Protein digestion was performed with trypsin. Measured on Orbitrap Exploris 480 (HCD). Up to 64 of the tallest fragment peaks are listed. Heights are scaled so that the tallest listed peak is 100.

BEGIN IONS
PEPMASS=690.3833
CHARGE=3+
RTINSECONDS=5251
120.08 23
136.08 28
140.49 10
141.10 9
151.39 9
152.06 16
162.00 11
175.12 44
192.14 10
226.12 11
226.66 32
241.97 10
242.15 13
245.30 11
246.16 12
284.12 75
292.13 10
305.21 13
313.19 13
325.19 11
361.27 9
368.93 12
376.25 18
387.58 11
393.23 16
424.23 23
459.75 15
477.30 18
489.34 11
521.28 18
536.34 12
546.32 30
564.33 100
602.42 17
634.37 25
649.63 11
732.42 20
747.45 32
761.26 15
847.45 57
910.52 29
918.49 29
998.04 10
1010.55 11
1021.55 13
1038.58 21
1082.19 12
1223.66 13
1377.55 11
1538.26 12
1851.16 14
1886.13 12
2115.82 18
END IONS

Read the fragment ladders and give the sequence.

The precursor appears at m/z 690.3833 with charge 3+; its neutral mass is 2068.128 Da.

Here is the y series, read from the C-terminus and starting from water plus a proton (19.018):
y1 175.12: +156.10 = R
y2 246.16: +71.04 = A
y3 393.23: +147.07 = F
y4 521.28: +128.05 = Q
y5 634.37: +113.09 = L/I
y6 747.45: +113.08 = L/I
y7 910.52: +163.07 = Y
y8 1038.58: +128.06 = Q
End of the y ladder to MH+: 1030.56 = a stretch of undetermined residues

The b series goes from the N-terminus, and its starting value is a proton (1.007):
b1 376.25: +375.24 = A with the terminal +304.21
b2 477.30: +101.05 = T
b3 564.33: +87.03 = S
b5 732.42: +168.09 = possibly A + P (order not shown)
b6 847.45: +115.03 = D
b7 918.49: +71.04 = A

From b 918.49, y 1038.58 and the neutral mass: 113.07 = L/I

Result: (+304.21)-ATS(168.09 Da)DALQYLLQFAR, incomplete where a mass is shown. Each L may be isoleucine.

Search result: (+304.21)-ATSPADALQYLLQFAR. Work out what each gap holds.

- PA: calculated 168.090, observed 168.09
Whole peptide: calculated 2068.128 Da, measured 2068.128.

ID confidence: very high
Peaks accounted for:
ion	m/z
F immonium	120.08
Y immonium	136.08
y1	175.12
internal LQ	242.15
y2	246.16
internal PAD	284.12
internal QY	292.13
whole tag	305.21
internal ALQ	313.19
b1	376.25
y3	393.23
b2	477.30
y4	521.28
a3	536.34
b3-H2O	546.32
b3	564.33
y5	634.37
b5	732.42
y6	747.45
b6	847.45
y7	910.52
b7	918.49
y8-NH3	1021.55
y8	1038.58